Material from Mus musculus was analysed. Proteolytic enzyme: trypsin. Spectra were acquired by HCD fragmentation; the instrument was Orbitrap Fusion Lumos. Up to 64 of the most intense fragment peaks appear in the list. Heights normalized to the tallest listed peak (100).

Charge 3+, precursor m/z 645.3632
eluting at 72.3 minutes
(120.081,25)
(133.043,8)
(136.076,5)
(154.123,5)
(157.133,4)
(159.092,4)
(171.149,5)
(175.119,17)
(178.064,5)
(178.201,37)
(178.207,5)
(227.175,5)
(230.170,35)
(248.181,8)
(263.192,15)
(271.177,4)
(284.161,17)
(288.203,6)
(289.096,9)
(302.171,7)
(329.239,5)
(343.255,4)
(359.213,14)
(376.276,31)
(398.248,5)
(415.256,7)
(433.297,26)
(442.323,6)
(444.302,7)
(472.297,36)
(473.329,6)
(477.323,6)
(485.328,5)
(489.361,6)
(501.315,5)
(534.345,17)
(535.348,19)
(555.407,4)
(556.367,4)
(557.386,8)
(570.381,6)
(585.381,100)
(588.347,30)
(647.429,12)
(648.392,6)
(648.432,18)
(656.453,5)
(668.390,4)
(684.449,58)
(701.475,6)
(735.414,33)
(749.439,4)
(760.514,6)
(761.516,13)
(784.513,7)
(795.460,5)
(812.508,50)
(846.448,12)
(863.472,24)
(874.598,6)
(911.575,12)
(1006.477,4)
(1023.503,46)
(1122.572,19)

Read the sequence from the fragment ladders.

The precursor has m/z 645.3632 and charge 3+, which gives a neutral mass of 1933.068 Da.

The y ions, taken from the C-terminus, build up from water plus a proton (19.018):
y1 175.119: +156.101 = R
y2 288.203: +113.084 = L/I
y4 501.315: +213.112 = maybe G + R, or N + V; order not shown
y5 588.347: +87.032 = S
y6 735.414: +147.067 = F
y7 863.472: +128.058 = Q
y8 1023.503: +160.031 = C(+57.02)
y9 1122.572: +99.069 = V
From the end of the y ladder to the whole peptide (MH+): 811.50 = a gap (residues unknown)

From the N-terminus, the b series, with one proton (1.007) as its origin:
b1 359.213: +358.206 = E with the terminal +229.16
b2 472.297: +113.084 = L/I
b3 585.381: +113.084 = L/I
b4 684.449: +99.068 = V
b5 812.508: +128.059 = Q
b6 911.575: +99.067 = V

These singly charged ions give only part of the sequence: (tmt)-ELLVQVC(cam)QFS[213.112 Da]LR. Any L could be I.

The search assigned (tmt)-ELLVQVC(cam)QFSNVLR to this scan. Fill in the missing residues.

213.112 Da is NV, whose residues add up to 213.111.
Calculated mass 1933.066 Da; observed 1933.068 Da.

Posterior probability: 99%
Fragment matches:
120.081  immonium F
133.043  immonium C(cam)
175.119  y1
227.175  int(LL)
230.170  whole tag
271.177  y2-NH3
288.203  y2
289.096  int(C(cam)Q)
359.213  b1
444.302  a2
472.297  b2
501.315  y4
557.386  a3
585.381  b3
588.347  y5
656.453  a4
684.449  b4
735.414  y6
784.513  a5
812.508  b5
846.448  y7-NH3
863.472  y7
911.575  b6
1006.477  y8-NH3
1023.503  y8
1122.572  y9